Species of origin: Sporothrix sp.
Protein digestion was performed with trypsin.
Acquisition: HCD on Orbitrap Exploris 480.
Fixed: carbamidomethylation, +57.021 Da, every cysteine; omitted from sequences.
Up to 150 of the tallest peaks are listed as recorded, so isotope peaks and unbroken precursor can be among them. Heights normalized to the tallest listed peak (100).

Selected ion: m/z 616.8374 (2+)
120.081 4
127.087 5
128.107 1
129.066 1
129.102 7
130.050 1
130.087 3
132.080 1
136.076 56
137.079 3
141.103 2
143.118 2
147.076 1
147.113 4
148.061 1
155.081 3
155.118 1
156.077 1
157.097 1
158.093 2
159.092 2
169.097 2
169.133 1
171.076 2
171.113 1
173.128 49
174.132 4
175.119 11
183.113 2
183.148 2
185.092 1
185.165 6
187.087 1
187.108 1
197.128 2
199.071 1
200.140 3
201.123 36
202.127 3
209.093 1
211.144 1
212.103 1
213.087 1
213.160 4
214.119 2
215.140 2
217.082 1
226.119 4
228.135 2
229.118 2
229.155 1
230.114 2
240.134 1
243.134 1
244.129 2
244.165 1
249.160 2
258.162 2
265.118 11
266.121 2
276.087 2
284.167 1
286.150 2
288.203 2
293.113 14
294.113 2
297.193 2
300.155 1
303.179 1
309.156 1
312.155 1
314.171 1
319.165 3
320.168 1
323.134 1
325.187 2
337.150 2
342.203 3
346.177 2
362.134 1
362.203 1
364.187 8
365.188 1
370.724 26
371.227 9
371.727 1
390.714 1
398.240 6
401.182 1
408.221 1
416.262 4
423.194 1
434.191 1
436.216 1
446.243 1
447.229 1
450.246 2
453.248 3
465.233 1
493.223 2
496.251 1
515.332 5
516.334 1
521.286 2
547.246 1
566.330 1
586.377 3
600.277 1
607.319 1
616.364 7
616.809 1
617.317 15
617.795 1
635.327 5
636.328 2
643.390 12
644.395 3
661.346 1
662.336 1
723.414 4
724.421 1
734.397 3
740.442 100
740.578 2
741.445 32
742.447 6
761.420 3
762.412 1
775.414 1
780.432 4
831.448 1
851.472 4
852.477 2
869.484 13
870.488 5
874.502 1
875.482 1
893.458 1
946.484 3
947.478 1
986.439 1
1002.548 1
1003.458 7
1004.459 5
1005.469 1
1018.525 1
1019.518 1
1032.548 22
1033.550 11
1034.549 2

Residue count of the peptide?
11 amino acid residues.

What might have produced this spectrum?
#1 SIYEPGAVQIR | 99%

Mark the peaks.
127.087  int PG-28
129.066  int GA
136.076  immonium Y
137.079  immonium Y 13C
143.118  int AV-28
155.081  int PG
158.093  y_1-17
171.113  int AV
173.128  a_2
174.132  a_2 13C
175.119  y_1
183.113  b_2-18
200.140  int VQ-28
201.123  b_2
202.127  b_2 13C
226.119  int PGA
228.135  int VQ
265.118  int YE-28
266.121  int YE-28 13C
288.203  y_2
293.113  int YE
294.113  int YE 13C
325.187  int PGAV
346.177  b_3-18
364.187  b_3
365.188  b_3 13C
370.724  y_7^2
371.227  y_7^2 13C
371.727  y_7^2 13C2
416.262  y_3
453.248  int PGAVQ
515.332  y_4
516.334  y_4 13C
566.330  int PGAVQI
643.390  y_6
644.395  y_6 13C
723.414  y_7-17
724.421  y_7-17 13C
740.442  y_7
741.445  y_7 13C
742.447  y_7 13C2
851.472  y_8-18
852.477  y_8-18 13C
869.484  y_8
870.488  y_8 13C
1032.548  y_9
1033.550  y_9 13C
1034.549  y_9 13C2

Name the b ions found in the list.
b2 and b3.